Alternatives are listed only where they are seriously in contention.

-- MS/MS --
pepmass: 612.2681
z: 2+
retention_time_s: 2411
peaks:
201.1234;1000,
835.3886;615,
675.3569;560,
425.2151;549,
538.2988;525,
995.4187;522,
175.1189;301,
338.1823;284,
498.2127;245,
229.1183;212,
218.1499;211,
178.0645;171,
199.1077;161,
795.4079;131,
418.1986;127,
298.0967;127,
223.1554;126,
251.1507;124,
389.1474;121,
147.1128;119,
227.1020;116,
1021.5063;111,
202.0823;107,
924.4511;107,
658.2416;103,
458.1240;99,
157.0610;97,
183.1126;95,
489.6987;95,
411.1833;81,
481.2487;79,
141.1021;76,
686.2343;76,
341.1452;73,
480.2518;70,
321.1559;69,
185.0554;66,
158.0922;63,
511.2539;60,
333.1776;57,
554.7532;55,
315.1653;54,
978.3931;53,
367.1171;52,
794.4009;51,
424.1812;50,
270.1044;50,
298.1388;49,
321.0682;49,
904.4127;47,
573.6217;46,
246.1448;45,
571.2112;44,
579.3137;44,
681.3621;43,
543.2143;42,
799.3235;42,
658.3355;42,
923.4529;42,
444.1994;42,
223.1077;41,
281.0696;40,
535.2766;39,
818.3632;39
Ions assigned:
158.0922	y1-NH3
175.1189	y1
201.1234	a2
223.1554	internal HL-CO
229.1183	b2
251.1507	internal HL
270.1044	internal C(+57.02)H-CO
298.0967	internal C(+57.02)H
321.0682	internal C(+57.02)C(+57.02)
321.1559	y2-NH3
338.1823	y2
389.1474	b3
411.1833	internal C(+57.02)HL
418.1986	y6++
425.2151	y3
458.1240	internal C(+57.02)C(+57.02)H
489.6987	y7-NH3++
498.2127	y7++
538.2988	y4
554.7532	y8++
571.2112	internal LC(+57.02)C(+57.02)H
658.2416	a5
658.3355	y5-NH3
675.3569	y5
686.2343	b5
799.3235	b6
818.3632	y6-NH3
835.3886	y6
978.3931	y7-NH3
995.4187	y7
Candidate: DLC(+57.02)C(+57.02)HLSYR (prob. 0.99)
Modified residues: carbamidomethylation on C3 and carbamidomethylation on C4
Formula: C50H78N16O16S2
Monoisotopic mass: 1222.5223 Da
Precursor error: -0.5 ppm
Explained intensity: 71%
Cleavages seen: 8 of 8
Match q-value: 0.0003
Protein: Vanin 2 (VNN1, A0A5F5Q314)
Taxon: Equus caballus
Order not fixed by the main ion series: none

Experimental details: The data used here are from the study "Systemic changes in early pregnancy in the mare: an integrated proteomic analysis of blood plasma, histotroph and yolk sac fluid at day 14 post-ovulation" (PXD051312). The specimen is from Equus caballus. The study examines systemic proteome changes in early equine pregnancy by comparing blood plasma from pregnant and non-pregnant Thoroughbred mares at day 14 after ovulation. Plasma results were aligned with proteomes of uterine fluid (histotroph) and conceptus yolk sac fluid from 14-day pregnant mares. Proteolysis was carried out with trypsin. Fragmentation mode: HCD.